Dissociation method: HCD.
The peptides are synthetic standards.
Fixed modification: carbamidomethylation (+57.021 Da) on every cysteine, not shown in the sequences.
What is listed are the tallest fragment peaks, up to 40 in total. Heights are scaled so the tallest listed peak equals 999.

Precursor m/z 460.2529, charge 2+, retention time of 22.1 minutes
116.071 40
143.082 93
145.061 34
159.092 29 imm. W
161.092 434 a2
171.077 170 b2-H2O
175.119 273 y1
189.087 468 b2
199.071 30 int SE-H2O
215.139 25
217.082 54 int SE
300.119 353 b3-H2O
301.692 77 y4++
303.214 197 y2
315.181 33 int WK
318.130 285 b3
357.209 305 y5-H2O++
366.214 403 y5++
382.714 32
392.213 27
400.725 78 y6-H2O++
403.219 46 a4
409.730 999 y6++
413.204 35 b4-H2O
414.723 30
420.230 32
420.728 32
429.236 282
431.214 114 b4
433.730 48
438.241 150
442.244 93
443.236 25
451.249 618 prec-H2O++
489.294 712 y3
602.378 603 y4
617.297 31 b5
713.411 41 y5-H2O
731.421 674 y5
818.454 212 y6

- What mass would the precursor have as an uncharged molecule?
  918.491 Da, obtained as 2 × (m/z − 1.00728).

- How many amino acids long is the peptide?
  Residues: 7.

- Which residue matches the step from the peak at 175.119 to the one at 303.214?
  The difference is 128.095, which corresponds to lysine (K), residue mass 128.095.

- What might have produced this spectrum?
  1. TSELWKR: high, 99%

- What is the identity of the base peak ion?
  The peak at m/z 409.730 comes from y6++, that is, the last 6 residues (SELWKR), charge 2+.

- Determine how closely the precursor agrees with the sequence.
  Calculation gives m/z 460.2534, hence an error of -1.2 ppm.

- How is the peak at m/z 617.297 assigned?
  m/z 617.297: b5, the first 5 residues (TSELW), charge 1+.

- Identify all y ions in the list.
  y1, y2, y3, y4, y5 and y6.